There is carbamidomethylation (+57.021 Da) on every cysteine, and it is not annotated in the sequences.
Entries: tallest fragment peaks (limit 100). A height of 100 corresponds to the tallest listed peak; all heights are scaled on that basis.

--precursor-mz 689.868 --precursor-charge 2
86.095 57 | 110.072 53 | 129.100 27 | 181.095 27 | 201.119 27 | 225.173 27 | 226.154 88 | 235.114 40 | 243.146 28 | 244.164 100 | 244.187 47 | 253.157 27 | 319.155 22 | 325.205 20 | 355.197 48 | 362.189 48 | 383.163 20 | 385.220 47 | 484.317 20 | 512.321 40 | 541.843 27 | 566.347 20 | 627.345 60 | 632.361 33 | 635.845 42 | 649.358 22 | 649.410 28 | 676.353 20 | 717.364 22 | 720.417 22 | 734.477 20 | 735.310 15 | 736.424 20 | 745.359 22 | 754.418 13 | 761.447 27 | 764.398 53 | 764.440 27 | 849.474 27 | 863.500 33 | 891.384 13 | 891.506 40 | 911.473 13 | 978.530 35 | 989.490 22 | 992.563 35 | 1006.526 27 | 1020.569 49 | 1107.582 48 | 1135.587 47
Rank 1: DIRIEHIEEPK, 0.99
Monoisotopic mass: 1377.7252 Da | Share of listed intensity explained: 45% | From protein: (R,R)-butanediol dehydrogenase (bdhA, O34788) | Location: 11-21 | Taxon: Bacillus subtilis | Neutral mass: 1377.721 Da
Ion assignments: 86.095 = imm. L/I, 110.072 = imm. H, 226.154 = y2-H2O, 244.164 = y2, 355.197 = y3-H2O, 385.220 = b3, 512.321 = int IRIE, 627.345 = b5, 632.361 = y10²⁺, 764.398 = b6, 978.530 = a8, 989.490 = b8-NH3, 1006.526 = b8, 1107.582 = a9, 1135.587 = b9

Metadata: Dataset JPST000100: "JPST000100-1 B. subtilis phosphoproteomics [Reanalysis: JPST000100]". The sample under study is from Bacillus subtilis. The sample: extract: phosphopeptide enrichment. Enzyme used for proteolysis: trypsin. Acquisition instrument: TripleTOF 5600.